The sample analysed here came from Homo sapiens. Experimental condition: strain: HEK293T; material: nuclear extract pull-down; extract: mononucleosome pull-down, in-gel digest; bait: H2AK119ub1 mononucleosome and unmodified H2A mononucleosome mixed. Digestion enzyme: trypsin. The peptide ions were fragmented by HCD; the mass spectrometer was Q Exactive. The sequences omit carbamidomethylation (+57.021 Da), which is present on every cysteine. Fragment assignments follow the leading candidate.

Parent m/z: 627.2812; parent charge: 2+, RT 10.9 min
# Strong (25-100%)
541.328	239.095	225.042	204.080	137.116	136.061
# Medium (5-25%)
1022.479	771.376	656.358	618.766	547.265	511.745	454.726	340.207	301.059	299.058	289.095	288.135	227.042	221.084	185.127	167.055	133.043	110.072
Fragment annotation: 541.328 is y5, 204.080 is a2, 1022.479 is y10, 185.127 is y1, 771.376 is y7, 110.072 is imm(H), 454.726 is y8²⁺, 618.766 is p-NH3²⁺, 656.358 is y6, 547.265 is y11²⁺, 289.095 is b3, 511.745 is y10²⁺, 133.043 is a1
Possible identities:
1) CAGGHDDATLAR(+10.01) | 99%
Mods: a heavy SILAC label on R12 | Monoisotopic mass: 1252.5494 Da | Share of listed intensity explained: 42% | Protein match: DNA ligase 3 (LIG3, P49916) | Protein positions: 729-740 | Organism: Homo sapiens | Measured neutral mass: 1252.548 Da